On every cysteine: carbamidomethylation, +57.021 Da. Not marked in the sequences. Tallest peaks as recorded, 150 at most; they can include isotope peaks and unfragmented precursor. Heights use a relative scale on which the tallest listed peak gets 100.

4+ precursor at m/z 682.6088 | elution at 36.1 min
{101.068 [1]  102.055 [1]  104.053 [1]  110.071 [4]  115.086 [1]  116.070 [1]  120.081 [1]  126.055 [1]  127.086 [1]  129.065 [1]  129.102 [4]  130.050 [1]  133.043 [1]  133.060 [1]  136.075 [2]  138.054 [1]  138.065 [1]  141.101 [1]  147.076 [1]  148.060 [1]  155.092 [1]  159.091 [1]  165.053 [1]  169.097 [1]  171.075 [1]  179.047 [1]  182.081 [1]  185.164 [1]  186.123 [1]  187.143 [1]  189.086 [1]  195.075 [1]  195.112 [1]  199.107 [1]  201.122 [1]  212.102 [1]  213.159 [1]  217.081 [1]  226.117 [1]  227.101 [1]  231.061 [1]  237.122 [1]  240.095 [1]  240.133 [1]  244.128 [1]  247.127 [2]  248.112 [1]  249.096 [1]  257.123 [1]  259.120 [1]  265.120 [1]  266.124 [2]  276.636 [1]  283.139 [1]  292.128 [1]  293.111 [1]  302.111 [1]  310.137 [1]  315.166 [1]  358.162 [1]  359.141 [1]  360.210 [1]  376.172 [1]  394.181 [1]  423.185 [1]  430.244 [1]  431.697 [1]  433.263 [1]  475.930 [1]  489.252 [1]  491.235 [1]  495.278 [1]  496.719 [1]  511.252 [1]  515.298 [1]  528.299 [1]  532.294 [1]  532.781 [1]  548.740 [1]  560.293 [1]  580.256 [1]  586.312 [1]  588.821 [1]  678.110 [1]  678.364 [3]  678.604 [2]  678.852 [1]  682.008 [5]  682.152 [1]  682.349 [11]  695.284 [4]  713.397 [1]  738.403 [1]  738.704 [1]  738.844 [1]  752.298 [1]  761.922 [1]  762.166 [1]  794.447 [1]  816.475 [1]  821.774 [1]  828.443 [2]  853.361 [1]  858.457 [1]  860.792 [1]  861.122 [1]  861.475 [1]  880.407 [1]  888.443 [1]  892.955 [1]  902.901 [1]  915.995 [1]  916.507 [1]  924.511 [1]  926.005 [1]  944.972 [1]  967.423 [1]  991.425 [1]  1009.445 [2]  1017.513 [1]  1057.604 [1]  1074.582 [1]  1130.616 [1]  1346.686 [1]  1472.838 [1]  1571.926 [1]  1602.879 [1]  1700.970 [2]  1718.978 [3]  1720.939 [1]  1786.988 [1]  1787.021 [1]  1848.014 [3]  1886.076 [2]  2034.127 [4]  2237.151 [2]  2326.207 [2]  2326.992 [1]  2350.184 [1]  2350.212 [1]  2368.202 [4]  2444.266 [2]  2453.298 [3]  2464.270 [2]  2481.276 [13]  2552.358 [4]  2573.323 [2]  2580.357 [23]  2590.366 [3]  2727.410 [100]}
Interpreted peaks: 148.06 y(1) +E; 247.13 y(2) +V; 360.21 y(3) +I; 816.48 y(14)^2; 1718.98 y(15) +S; 1848.01 y(16) +E; 924.51 y(16)^2; 1074.58 y(19)^2 +DGK; 2590.37 y(22) +QQW; 266.12 b(2) +HQ; 394.18 b(3) +Q; 580.26 b(4) +W; 695.28 b(5) +D; 752.30 b(6) +G; 880.41 b(7) +K; 1009.45 b(8) +E; 548.74 b(9)^2 +S; 2237.15 b(19); 2368.20 b(20) +M; 2481.28 b(21) +I; 2580.36 b(22) +V; 860.79 b(22)^3; 130.05 y(1)-18; 1700.97 y(15)-18; 916.00 y(16)-17^2; 2444.27 y(21)-18; 2573.32 y(22)-17; 248.11 b(2)-18; 249.10 b(2)-17; 376.17 b(3)-18; 431.70 b(7)-18^2; 991.43 b(8)-18; 496.72 b(8)-17^2; 1017.51 b(17)-18^2; 2350.18 b(20)-18; 2464.27 b(21)-17; 2453.30 a(21); 2552.36 a(22); 678.11 p-18^4; 2727.41 p; 315.17 int. GKE; 430.24 int. GKMI; 102.06 imm. E; 104.05 imm. M; 110.07 imm. H; 159.09 imm. W; 861.12 b(22)^3+i
Suggested sequence: HQQWDGKESTITRKLKDGKMIVE
Reliability: 90%
Mods: none; Theoretical neutral mass: 2726.4174 Da; Share of listed intensity explained: 73%; Protein match: Fatty acid-binding protein 5 (Fabp5, Q05816); Taxon: Mus musculus; Observed mass: 2726.406 Da

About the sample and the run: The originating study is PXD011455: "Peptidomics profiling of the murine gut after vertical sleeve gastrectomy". The biological source of the sample is Mus musculus. Digestion enzyme: none used. MS/MS acquired on Q Exactive.